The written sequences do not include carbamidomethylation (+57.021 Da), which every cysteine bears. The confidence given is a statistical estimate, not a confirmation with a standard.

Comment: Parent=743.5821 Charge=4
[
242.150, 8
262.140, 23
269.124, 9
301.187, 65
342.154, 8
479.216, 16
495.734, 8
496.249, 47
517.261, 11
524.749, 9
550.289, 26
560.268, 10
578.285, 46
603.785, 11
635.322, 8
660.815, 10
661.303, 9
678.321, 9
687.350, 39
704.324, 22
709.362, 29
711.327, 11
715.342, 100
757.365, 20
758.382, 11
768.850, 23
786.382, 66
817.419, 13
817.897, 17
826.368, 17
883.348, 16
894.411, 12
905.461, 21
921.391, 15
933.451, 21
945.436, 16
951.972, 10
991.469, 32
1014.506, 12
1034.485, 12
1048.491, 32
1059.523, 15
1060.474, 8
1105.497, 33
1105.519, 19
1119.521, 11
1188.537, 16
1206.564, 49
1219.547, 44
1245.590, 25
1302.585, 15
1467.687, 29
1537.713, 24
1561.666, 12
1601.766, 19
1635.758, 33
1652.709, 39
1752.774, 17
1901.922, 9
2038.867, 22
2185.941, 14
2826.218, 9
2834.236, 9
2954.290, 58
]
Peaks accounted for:
  262.140 y2
  342.154 b3
  479.216 b4
  495.734 b9^2
  496.249 y4
  524.749 y9^2
  550.289 a5
  560.268 y10^2
  578.285 b5
  603.785 y11^2
  687.350 a6
  715.342 b6
  757.365 y6
  758.382 a7
  768.850 y14^2
  786.382 b7
  826.368 y15^2
  894.411 y7
  933.451 b8
  945.436 y26^3
  991.469 y8
  1048.491 y9
  1105.497 b10
  1119.521 y10
  1188.537 y11-H2O
  1206.564 y11
  1219.547 b11
  1302.585 b12-H2O
  1752.774 y16
  2038.867 y19
  2185.941 y20
  2834.236 y26
First choice: HGFHVHAFGDNTN[Deamidated]GCISAGPHFNPHDK
Conf.: high, 98%
Chemical formula: C130H179N41O39S
Calculated monoisotopic mass: 2970.3005 Da
Matched intensity: 58%
Bond coverage: 20 of 26
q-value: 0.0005

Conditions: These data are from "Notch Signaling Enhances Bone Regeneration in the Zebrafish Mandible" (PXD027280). The sample was sourced from Danio rerio. Recorded for this sample: material: regenerating mandible tissue. Digested with trypsin. Data acquired on Q Exactive HF. Peaks come from MaxQuant's processed lists, in which most multiply charged fragments are given as 1+.